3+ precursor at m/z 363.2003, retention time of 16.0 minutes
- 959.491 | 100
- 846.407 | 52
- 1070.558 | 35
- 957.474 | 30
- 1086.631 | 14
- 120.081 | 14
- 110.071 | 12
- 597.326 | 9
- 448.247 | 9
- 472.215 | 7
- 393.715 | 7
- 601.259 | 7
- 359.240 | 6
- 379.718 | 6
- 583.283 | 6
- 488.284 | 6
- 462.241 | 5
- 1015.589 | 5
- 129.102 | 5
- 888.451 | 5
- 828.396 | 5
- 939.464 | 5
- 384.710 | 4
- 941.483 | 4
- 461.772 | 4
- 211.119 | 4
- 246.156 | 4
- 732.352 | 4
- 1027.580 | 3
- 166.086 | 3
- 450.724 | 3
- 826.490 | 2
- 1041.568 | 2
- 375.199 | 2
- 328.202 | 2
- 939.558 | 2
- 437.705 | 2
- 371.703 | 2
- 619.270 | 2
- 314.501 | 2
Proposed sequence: KAREDEARL (confidence 60%) / IKAREDEAR (confidence 35%)
Different peptides fit this precursor.
What each peak is (first sequence): 359.240 -> y3+, 472.215 -> ARED internal, 488.284 -> y4+, 583.283 -> b5-NH3+, 732.352 -> y6+, 888.451 -> y7+, 939.464 -> b8-NH3+, 941.483 -> y8-H2O+, 959.491 -> y8+

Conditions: In terms of species, the sample is from Homo sapiens. The sample: material: primary tumor tissue (colon); clinical group: colorectal adenocarcinoma; extract: HLA class I peptides (W6/32 immunoprecipitation). The peptides under study were measured in the absence of a protease digestion step. The data come from Orbitrap Ascend.